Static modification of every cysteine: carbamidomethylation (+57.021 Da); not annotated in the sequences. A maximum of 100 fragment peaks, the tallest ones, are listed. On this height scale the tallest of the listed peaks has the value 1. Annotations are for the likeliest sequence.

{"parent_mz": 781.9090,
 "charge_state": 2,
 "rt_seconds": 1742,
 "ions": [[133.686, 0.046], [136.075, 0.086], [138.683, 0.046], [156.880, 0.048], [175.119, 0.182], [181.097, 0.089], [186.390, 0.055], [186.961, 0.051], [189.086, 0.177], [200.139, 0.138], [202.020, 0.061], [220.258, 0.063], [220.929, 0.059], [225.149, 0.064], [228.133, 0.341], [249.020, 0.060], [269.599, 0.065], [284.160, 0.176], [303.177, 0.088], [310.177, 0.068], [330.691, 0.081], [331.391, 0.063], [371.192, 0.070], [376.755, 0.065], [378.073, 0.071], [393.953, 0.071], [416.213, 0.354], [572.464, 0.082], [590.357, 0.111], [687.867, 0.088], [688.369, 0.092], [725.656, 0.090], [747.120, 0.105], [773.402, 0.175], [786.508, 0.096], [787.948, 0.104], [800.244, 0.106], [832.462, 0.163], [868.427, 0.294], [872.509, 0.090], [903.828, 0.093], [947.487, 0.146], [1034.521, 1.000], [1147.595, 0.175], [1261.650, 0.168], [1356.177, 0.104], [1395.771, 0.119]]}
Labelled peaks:
175.119  y1 +R
590.357  y5
832.462  y7 +NQ
947.487  y8 +D
1034.521  y9 +S
1147.595  y10 +I
1261.650  y11 +N
687.867  y12 2+ +I
189.086  b2 +TS
416.213  b4 +IN
284.160  b3-H2O
773.402  p-NH3 2+
200.139  int IN-CO
228.133  int IN
688.369  y12 2+ M+1
Leading candidate: TSINISDNQSSLKR
Match probability: 0.99
Alternatives: nothing close
PTMs: none; Calculated monoisotopic mass: 1561.8060 Da; Error: -1.6 ppm; Cleavages seen: 8 of 13; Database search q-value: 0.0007; Protein: Guanine-nucleotide exchange factor YEL1 (YEL1, P34225); Taxon: Saccharomyces cerevisiae; Precursor neutral mass: 1561.803 Da

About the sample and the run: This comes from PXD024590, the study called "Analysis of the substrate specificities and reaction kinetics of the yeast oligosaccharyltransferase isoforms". Sample species: Saccharomyces cerevisiae. Recorded for this sample: strain: BY4742 derivative; material: purified oligosaccharyltransferase complex; genotype: OST3 complex only (ost6 deletion, OST3 overexpression, OST4-1D4 tag); extract: tryptic peptides, EndoH deglycosylated. The proteins underwent trypsin digestion. Setup: Q Exactive, HCD.